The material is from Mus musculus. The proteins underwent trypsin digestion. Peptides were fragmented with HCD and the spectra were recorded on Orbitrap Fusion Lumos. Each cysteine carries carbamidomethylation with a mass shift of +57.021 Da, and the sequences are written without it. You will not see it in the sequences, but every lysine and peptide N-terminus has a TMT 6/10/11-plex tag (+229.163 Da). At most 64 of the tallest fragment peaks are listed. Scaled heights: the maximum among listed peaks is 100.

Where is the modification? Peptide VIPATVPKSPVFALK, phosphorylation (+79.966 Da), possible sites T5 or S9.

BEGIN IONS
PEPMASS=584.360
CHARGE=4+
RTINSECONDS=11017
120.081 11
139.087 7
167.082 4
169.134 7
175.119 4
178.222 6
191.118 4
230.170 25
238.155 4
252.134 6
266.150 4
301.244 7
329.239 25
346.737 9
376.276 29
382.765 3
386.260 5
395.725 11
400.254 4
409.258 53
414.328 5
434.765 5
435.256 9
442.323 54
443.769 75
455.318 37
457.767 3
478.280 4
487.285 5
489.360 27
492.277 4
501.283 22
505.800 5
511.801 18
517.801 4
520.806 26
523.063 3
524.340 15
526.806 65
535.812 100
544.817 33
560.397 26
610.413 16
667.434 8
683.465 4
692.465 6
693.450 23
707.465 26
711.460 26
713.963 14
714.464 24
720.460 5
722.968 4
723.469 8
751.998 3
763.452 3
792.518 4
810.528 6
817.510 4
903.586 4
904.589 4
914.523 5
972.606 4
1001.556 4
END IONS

The modified residue is S9: VIPATVPKS[Phospho]PVFALK. S9, not T5, is consistent with b5 at 711.460 and b6 at 810.528.

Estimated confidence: confident
Peak assignments: imm. F (120.08), cleaved tag (230.17), a1 (301.24), b1 (329.24), y1 (376.28), a2 (414.33), b2 (442.32), y2 (489.36), y3 (560.40), b4 (610.41), b9-H3PO4 2+ (667.43), a5 (683.47), b5-H2O (693.45), y4 (707.47), b5 (711.46), y9-H3PO4 2+ (713.96), y9-H3PO4 2+ isotope (714.46), b6-H2O (792.52), b6 (810.53), y6 (903.59), y6 isotope (904.59), b13-H2O 2+ (914.52), y7-H3PO4 (972.61)